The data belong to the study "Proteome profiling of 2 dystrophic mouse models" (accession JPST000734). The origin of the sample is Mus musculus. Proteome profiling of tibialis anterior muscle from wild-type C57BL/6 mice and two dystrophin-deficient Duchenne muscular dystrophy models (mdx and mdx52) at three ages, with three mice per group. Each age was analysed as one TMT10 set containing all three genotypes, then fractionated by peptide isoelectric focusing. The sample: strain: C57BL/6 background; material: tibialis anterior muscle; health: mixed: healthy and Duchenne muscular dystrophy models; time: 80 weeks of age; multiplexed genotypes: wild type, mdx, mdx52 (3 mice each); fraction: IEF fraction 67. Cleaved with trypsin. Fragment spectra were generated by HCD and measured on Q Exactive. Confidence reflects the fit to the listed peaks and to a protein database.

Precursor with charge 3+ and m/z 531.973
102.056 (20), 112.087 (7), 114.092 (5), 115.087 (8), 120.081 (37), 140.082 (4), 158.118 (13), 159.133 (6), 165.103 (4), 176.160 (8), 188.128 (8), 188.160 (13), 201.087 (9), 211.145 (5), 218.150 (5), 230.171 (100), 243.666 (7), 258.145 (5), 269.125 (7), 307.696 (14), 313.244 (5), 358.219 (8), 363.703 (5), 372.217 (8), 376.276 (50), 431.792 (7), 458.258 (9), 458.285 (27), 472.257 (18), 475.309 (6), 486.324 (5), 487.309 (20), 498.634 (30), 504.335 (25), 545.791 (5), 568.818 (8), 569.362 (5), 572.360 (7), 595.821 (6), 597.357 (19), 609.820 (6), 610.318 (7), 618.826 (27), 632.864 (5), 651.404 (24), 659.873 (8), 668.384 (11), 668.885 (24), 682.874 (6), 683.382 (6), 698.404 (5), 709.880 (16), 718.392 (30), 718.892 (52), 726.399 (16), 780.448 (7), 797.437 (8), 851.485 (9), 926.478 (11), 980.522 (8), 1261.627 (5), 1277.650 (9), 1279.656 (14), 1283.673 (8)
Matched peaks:
102.06 → imm. E
112.09 → imm. R-NH3
120.08 → imm. F
230.17 → tag ion
307.70 → b2²⁺
363.70 → b3-NH3²⁺
372.22 → b3²⁺
376.28 → y1
458.29 → b1
472.26 → b5²⁺
486.32 → y2-H2O
487.31 → y2-NH3
504.34 → y2
545.79 → b6²⁺
568.82 → y7²⁺
597.36 → b2-NH3
609.82 → b7²⁺
610.32 → b7²⁺ M+1
651.40 → y3
726.40 → b3-NH3
780.45 → y4
797.44 → b4-NH3
851.49 → y5
926.48 → b5-NH3
980.52 → y6
Call: (+229.16)-K(+100.02)REAEFQK(+229.16) (confidence 0.90)
Modified residues: a TMT 6/10/11-plex tag on the N-terminus, succinylation on K1 and a TMT 6/10/11-plex tag on K8 | Monoisotopic mass: 1592.8928 Da | Share of listed intensity explained: 53% | Bonds covered: 7 of 7 | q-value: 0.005 | Measured neutral mass: 1592.897 Da | Order not shown by the fragments: none